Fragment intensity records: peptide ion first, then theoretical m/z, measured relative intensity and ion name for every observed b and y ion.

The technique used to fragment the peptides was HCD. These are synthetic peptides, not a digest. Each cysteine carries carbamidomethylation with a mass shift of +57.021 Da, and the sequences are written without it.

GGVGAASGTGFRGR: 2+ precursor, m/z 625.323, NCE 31
175.1190 24 y1
232.1404 36 y2
271.1401 38 b4
342.1772 44 b5
413.2143 24 b6
454.7385 29 y9^2+
490.2570 38 y10^2+
518.7678 100 y11^2+
568.3020 69 y12^2+
596.8127 16 y13^2+
837.4326 46 y8
908.4697 48 y9
1018.5065 25 b12
1036.5283 33 y11

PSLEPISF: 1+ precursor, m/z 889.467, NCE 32
166.0863 7 y1
185.0921 28 b2
253.1183 25 y2
298.1761 62 b3
427.2187 93 b4
463.2551 100 y4
524.2715 27 b5
637.3555 8 b6
724.3876 10 b7

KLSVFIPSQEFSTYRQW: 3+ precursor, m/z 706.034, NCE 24
205.0972 100 y1
329.2183 3 b3
333.1557 6 y2
377.1876 4 y5^2+
420.7036 5 y6^2+
428.2867 14 b4
489.2568 15 y3
494.2378 11 y7^2+
500.7949 5 b9^2+
565.3162 23 b10^2+
575.3552 12 b5
638.8505 12 b11^2+
652.3202 37 y4
682.3665 7 b12^2+
688.4392 80 b6
714.8307 50 y11^2+
753.3679 43 y5
771.3728 6 y12^2+
840.3999 89 y6
872.5240 10 b8
892.4725 14 b15^2+
956.5018 23 b16^2+
987.4683 38 y7
1000.5826 14 b9
1116.5109 16 y8
1129.6252 34 b10

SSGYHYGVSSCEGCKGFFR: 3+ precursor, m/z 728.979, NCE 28
175.1190 14 y1
436.2158 21 y7^2+
526.2772 36 y4
532.2150 29 b5
580.7524 14 y9^2+
624.2684 14 y10^2+
654.3722 14 y5
667.7844 29 y11^2+
695.2784 29 b6
717.3187 36 y12^2+
745.8294 100 y13^2+
814.4028 7 y6
827.3610 93 y14^2+
851.3682 21 b8
871.4243 43 y7
895.8905 57 y15^2+
1000.4669 14 y8
1005.9329 14 y17^2+

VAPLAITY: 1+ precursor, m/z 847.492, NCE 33
171.1128 5 b2
182.0812 2 y1
268.1656 30 b3
283.1288 28 y2
381.2496 46 b4
396.2129 3 y3
452.2867 100 b5
467.2500 2 y4
565.3708 27 b6
666.4185 4 b7
677.3868 32 y6
748.4240 2 y7

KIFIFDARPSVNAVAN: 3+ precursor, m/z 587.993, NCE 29
133.0608 93 y1
204.0979 55 y2
242.1863 7 b2
303.1663 1 y3
389.2547 5 b3
502.3388 8 b4
588.3322 31 b10^2+
637.8664 13 b11^2+
649.4072 2 b5
687.3622 1 y13^2+
694.8879 46 b12^2+
730.4064 100 b13^2+
764.4341 7 b6
779.9407 34 b14^2+
815.4592 15 b15^2+
817.4385 1 y15^2+
991.5724 3 b8

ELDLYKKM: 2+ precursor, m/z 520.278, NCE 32
150.0583 74 y1
243.1339 17 b2
278.1533 100 y2
341.7014 29 y5^2+
358.1609 23 b3
399.2149 26 y6^2+
406.2483 50 y3
445.7527 16 b7^2+
455.7570 22 y7^2+
471.2449 7 b4
569.3116 83 y4
682.3956 40 y5
797.4226 100 y6
890.4982 32 b7

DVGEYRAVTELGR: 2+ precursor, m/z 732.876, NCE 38
175.1190 31 y1
215.1026 14 b2
232.1404 7 y2
272.1241 15 b3
345.2245 37 y3
401.1667 7 b4
451.2643 3 y8^2+
474.2671 5 y4
496.2458 1 b9^2+
532.7960 53 y9^2+
575.3148 17 y5
597.3173 2 y10^2+
617.3091 3 b11^2+
625.8280 6 y11^2+
674.3832 13 y6
675.3622 100 y12^2+
720.3311 7 b6
745.4203 30 y7
791.3682 2 b7
890.4366 4 b8
991.4843 4 b9
1120.5270 16 b10
1193.6273 1 y10
1233.6110 15 b11
1290.6324 4 b12

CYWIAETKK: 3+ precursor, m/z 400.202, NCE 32
147.1128 53 y1
188.6314 9 y3^2+
275.2078 31 y2
288.6712 10 y5^2+
324.1013 100 b2
345.2133 6 y6^2+
376.2554 44 y3
438.2529 2 y7^2+
505.2980 36 y4
510.1806 81 b3
576.3351 86 y5
623.2646 7 b4
689.4192 23 y6
694.3018 2 b5
875.4985 3 y7

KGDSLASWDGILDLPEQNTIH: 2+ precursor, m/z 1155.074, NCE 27
156.0768 80 y1
269.1608 27 y2
301.1506 13 b3
370.2085 13 y3
484.2514 20 y4
501.2667 13 b5
572.3038 27 b6
612.3100 13 y5
659.3359 20 b7
838.4053 100 y7
845.4152 20 b8
951.4894 60 y8
960.4421 60 b9
1020.9973 20 b19^2+
1066.5164 20 y9
1077.5393 7 b20^2+
1130.5476 33 b11
1179.6005 27 y10
1243.6317 13 b12
1349.7059 20 y12
1358.6587 33 b13
1471.7427 27 b14

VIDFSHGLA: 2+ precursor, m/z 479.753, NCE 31
203.1390 2 y2
213.1598 30 b2
328.1867 5 b3
378.6874 2 b7^2+
397.2194 30 y4
484.2514 16 y5
631.3198 18 y6
746.3468 100 y7
756.3675 3 b7
859.4308 26 y8

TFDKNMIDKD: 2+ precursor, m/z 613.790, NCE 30
249.1234 47 b2
262.1397 70 y2
364.1503 24 b3
377.1667 59 y3
432.2182 13 y7^2+
489.7317 45 y8^2+
490.2508 25 y4
492.2453 13 b4
547.2710 14 b9^2+
563.2659 50 y9^2+
606.2882 12 b5
621.2913 17 y5
735.3342 39 y6
737.3287 31 b6
850.4128 40 b7
863.4291 27 y7
965.4397 67 b8
978.4561 100 y8